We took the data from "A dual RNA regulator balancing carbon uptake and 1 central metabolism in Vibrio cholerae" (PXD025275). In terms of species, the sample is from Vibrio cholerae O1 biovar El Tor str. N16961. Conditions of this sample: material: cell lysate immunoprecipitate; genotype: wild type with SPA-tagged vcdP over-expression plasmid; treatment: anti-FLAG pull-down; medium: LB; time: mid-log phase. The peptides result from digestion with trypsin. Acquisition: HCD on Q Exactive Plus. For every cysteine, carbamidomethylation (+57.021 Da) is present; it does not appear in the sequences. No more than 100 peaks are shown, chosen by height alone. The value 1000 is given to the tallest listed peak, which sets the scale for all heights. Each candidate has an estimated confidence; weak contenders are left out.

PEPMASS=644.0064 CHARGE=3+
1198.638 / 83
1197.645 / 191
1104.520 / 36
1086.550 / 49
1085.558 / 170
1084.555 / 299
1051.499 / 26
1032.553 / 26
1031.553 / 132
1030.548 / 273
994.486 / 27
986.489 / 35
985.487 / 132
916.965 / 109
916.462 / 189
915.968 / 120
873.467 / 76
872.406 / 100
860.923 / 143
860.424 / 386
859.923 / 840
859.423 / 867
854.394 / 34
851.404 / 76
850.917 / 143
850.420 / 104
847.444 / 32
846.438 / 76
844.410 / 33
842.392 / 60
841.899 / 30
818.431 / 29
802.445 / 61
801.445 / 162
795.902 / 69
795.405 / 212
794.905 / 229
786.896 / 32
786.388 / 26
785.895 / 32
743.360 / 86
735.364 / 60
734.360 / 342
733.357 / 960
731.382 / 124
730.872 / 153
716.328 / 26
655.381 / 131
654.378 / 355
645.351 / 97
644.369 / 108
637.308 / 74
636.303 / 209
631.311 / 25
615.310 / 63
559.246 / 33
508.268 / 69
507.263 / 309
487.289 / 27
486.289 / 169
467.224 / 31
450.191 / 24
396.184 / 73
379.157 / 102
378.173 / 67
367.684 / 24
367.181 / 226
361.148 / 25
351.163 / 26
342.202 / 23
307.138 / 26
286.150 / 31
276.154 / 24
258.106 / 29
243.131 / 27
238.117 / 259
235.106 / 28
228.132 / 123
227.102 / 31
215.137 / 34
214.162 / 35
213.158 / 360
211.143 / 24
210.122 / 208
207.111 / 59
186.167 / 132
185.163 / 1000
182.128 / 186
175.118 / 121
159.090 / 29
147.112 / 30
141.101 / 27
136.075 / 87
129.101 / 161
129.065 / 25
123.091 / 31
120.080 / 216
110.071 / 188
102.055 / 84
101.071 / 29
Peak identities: 175.12 y1 +R; 507.26 y4 +GFQ; 636.30 y5 +E; 733.36 y6 +P; 367.18 y6^2; 846.44 y7 +L; 1104.52 y9 +EE; 730.87 y12^2 +TVR; 794.91 y13^2 +Q; 859.42 y14^2 +E; 915.97 y15^2 +I; 213.16 b2 +VI; 342.20 b3 +E; 1084.56 b9; 1197.65 b10 +L; 286.15 y2-NH3; 716.33 y6-NH3; 785.90 y13-H2O^2; 850.42 y14-H2O^2; 850.92 y14-NH3^2; 185.16 a2; 211.14 int LP; 215.14 int IE-CO; 227.10 int PE; 243.13 int IE; 258.11 int EQ; 559.25 int PEGFQ; 101.07 Imm-Q; 102.06 Imm-E; 120.08 Imm-F; 186.17 a2 isotope; 214.16 b2 isotope; 367.68 y6^2 isotope; 508.27 y4 isotope; 637.31 y5 isotope; 734.36 y6 isotope; 735.36 y6 2nd isotope; 795.41 y13^2 isotope; 795.90 y13^2 2nd isotope; 847.44 y7 isotope; 859.92 y14^2 isotope; 860.42 y14^2 2nd isotope; 860.92 y14^2 3rd isotope; 916.46 y15^2 isotope; 916.97 y15^2 2nd isotope; 1085.56 b9 isotope; 1198.64 b10 isotope
Top hit: VIEQTVREELPEGFQR (0.99)
Mods: none; Formula: C84H136N24O28; Calculated mass: 1928.9956 Da; Protein match: Acetyl-coenzyme A carboxylase carboxyl transferase subunit beta (accD, Q9KTA3); Neutral mass: 1928.997 Da